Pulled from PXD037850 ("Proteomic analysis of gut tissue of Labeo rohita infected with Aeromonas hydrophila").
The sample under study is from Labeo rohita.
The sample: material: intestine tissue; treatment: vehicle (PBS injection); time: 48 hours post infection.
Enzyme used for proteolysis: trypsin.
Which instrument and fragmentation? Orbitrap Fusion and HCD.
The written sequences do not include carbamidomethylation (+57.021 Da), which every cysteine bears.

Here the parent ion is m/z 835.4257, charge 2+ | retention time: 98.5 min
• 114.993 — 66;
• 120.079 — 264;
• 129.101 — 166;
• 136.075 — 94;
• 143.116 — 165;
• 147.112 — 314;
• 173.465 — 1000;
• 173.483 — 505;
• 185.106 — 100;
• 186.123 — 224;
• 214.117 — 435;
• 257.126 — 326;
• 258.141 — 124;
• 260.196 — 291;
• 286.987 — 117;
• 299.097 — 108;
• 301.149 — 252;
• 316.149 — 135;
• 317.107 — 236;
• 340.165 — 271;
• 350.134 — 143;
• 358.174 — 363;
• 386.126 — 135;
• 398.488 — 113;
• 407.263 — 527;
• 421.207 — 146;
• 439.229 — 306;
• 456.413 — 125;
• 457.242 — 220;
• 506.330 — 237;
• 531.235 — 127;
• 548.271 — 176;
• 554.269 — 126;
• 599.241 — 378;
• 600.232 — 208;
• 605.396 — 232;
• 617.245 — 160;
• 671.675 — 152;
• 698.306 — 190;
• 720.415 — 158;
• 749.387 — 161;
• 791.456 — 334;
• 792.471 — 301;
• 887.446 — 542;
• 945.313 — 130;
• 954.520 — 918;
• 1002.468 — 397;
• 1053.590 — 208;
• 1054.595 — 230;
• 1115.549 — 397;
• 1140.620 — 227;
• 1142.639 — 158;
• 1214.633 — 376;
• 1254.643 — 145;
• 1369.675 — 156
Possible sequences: {"[Carbamyl]-GLSDNSVYADVVFLK": "strong, 85%", "something else": "very weak, 15%"}
Mods: carbamylation on the N-terminus | Calculated monoisotopic mass: 1668.8359 Da | Precursor mass error: +0.6 ppm | Share of listed intensity explained: 48% | Backbone bonds with an ion: 12 of 14 | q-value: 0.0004 | Neutral mass: 1668.837 Da
Peak labels:
  147.11 y1
  260.20 y2
  407.26 y3
  506.33 y4
  605.40 y5
  720.42 y6
  791.46 y7
  954.52 y8
  1053.59 y9
  1140.62 y10
  1369.68 y12
  214.12 b2
  301.15 b3
  617.25 b6
  129.10 y1-H2O
  599.24 b6-H2O
  698.31 b7-H2O
  186.12 a2
  299.10 SDN-H2O internal
  316.15 LSD internal
  317.11 SDN internal
  350.13 YAD internal
  421.21 SVYA internal
  120.08 immonium F
  136.08 immonium Y
  1054.60 y9 isotope